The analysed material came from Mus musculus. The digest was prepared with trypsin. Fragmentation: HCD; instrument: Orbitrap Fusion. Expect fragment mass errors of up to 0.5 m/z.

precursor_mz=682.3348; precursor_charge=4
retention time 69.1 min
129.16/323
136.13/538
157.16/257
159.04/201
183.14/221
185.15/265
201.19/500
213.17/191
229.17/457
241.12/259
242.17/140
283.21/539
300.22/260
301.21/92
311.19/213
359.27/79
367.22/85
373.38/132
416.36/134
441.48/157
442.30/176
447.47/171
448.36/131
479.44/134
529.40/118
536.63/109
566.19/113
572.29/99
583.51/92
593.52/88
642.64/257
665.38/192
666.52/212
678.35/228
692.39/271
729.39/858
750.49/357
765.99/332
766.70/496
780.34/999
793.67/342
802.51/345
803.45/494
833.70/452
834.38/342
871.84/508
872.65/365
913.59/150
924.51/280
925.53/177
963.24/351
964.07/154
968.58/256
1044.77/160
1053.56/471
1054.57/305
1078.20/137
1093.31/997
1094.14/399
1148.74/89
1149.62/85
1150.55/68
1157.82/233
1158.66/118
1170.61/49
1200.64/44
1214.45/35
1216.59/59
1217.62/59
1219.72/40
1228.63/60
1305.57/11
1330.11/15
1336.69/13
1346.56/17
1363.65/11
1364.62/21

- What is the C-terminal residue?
  R, arginine.

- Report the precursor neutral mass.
  Applying (m/z − 1.00728) × 4 yields 2725.310 Da.

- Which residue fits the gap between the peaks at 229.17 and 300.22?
  Subtraction gives 71.05, which matches the residue mass of alanine (A) (71.04).

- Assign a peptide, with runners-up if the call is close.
  LDAIEPYHSDRSNPYFEYLQIR (confident)

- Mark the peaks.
  Y immonium = 136.13, y1-H2O = 157.16, a2 = 201.19, b2 = 229.17, b3 = 300.22, y3 = 416.36, y4 = 529.40, y15³⁺ = 642.64, y5 = 692.39, y17³⁺ = 729.39, y12²⁺ = 793.67, b7 = 802.51, y20³⁺ = 833.70, y21³⁺ = 871.84, y15²⁺ = 963.24, y7 = 968.58, y16²⁺ = 1044.77, y17²⁺ = 1093.31, y18-H2O²⁺ = 1148.74, y18²⁺ = 1157.82, y19²⁺ = 1214.45, y9 = 1228.63

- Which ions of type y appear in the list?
  y3, y4, y5, y7, y9, y12, y15, y16, y17, y18, y19, y20 and y21.

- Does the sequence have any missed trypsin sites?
  1, on the C-terminal side of R11.

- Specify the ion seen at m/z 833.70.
  m/z 833.70 is due to y20³⁺, that is, the last 20 residues (AIEPYHSDRSNPYFEYLQIR), charge 3+.